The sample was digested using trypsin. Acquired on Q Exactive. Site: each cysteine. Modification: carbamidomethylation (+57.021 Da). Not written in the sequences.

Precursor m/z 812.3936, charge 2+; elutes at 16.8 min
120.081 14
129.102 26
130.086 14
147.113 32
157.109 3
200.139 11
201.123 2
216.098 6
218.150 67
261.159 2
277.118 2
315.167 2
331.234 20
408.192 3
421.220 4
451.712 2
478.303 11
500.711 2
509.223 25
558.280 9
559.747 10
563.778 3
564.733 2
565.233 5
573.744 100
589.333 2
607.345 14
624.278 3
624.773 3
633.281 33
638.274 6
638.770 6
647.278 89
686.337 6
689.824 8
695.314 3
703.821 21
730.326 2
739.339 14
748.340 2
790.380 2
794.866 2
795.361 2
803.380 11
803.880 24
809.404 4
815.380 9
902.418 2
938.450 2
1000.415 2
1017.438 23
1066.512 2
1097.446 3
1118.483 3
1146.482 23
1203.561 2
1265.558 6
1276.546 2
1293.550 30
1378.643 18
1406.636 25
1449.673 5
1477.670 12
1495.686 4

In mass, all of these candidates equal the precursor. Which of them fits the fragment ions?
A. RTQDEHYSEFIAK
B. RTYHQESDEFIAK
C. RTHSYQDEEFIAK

B - RTYHQESDEFIAK. For the b and y ions, the match counts are 15 for A, 26 for B and 15 for C.

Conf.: confident
Fragment ions:
147.113 y1
218.150 y2
331.234 y3
478.303 y4
607.345 y5
809.404 y7
938.450 y8
1066.512 y9
1203.561 y10
421.220 b3
558.280 b4
686.337 b5
815.380 b6
408.192 b6^2
902.418 b7
451.712 b7^2
1017.438 b8
509.223 b8^2
1146.482 b9
573.744 b9^2
1293.550 b10
647.278 b10^2
1406.636 b11
703.821 b11^2
1477.670 b12
739.339 b12^2
129.102 y1-H2O
130.086 y1-NH3
200.139 y2-H2O
201.123 y2-NH3
589.333 y5-H2O
1449.673 y12-H2O
1000.415 b8-NH3
500.711 b8-NH3^2
564.733 b9-H2O^2
565.233 b9-NH3^2
638.274 b10-H2O^2
638.770 b10-NH3^2
695.314 b11-NH3^2
1118.483 a9
1265.558 a10
1378.643 a11
803.380 parent-H2O^2
803.880 parent-NH3^2
261.159 internal FI
277.118 internal EF
120.081 immonium F